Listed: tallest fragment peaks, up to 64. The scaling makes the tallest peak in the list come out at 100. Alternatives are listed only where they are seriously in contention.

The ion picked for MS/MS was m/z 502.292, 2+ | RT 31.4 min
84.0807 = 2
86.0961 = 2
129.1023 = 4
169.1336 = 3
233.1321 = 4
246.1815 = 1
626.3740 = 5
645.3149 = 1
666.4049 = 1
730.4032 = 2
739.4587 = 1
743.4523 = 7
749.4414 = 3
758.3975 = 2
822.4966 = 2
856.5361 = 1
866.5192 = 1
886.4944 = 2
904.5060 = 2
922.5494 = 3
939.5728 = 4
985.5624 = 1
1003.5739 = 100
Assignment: M(+15.99)LGGRNIKV [0.90]
PTMs: oxidation on M1; Monoisotopic mass: 1002.5644 Da; Share of listed intensity explained: 81%; Cleavages seen: 5 of 8; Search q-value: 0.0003; Protein: Poly(U)-binding-splicing factor PUF60 (PUF60, Q9UHX1); Protein positions: 194-202; Order taken from the database: G3-N6
Labelled peaks: 84.0807: imm K-NH3, 86.0961: imm L/I, 233.1321: a2, 246.1815: y2, 645.3149: b6, 730.4032: a7, 743.4523: y7, 758.3975: b7, 822.4966: b8-CH4SO, 856.5361: y8, 886.4944: b8, 1003.5739: p

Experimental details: Organism of origin: Homo sapiens. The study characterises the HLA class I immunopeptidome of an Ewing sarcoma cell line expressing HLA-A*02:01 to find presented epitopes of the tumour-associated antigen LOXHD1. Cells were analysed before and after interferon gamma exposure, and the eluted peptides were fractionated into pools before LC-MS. Undigested sample; no protease applied. Data were collected on Orbitrap Fusion.